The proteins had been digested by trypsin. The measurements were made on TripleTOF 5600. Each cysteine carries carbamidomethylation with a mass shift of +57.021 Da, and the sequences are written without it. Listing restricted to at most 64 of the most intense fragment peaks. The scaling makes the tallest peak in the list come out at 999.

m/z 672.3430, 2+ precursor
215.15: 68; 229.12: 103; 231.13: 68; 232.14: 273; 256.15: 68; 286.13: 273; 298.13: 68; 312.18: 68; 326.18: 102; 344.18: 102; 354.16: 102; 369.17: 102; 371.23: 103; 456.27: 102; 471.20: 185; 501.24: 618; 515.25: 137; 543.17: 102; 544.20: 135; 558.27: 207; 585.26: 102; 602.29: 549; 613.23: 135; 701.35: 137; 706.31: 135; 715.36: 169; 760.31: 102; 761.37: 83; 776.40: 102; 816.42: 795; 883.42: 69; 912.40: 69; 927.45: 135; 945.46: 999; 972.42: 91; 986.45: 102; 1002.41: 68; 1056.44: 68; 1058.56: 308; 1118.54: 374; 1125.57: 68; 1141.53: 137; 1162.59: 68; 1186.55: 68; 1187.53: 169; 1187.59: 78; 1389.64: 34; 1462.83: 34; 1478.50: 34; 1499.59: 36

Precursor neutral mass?
It is 1342.671 Da, since (m/z − 1.00728) × 2 gives that value.

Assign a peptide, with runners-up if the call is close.
* GVEIETITPGDGR, very high

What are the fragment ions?
229.12 int VE; 232.14 y_2+; 286.13 b_3+; 501.24 y_5+; 585.26 y_6-NH3+; 602.29 y_6+; 715.36 y_7+; 816.42 y_8+; 927.45 y_9-H2O+; 945.46 y_9+; 1058.56 y_10+; 1187.59 y_11+